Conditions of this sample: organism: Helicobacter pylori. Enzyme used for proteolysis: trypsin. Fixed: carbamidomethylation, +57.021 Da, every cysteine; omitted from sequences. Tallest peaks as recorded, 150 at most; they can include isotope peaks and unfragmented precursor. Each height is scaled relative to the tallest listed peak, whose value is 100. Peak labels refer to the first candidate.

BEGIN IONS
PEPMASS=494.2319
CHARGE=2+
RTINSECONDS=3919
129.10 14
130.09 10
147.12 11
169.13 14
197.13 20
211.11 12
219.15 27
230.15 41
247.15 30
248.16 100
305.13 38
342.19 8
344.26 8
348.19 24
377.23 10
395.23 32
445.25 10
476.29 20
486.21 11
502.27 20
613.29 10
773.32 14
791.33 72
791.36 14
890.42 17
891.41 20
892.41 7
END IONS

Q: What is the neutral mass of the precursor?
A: 986.449 Da, where the mass equals 2 times (m/z − 1.00728).

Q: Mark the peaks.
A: {"129.10": "y1-H2O", "130.09": "y1-NH3", "147.12": "y1", "169.13": "a2", "197.13": "b2", "348.19": "y4", "445.25": "y5", "486.21": "b4", "502.27": "y6", "890.42": "y9"}

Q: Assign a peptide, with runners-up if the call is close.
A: PVCEGPGGSK [very high]

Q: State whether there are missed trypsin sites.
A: None were missed.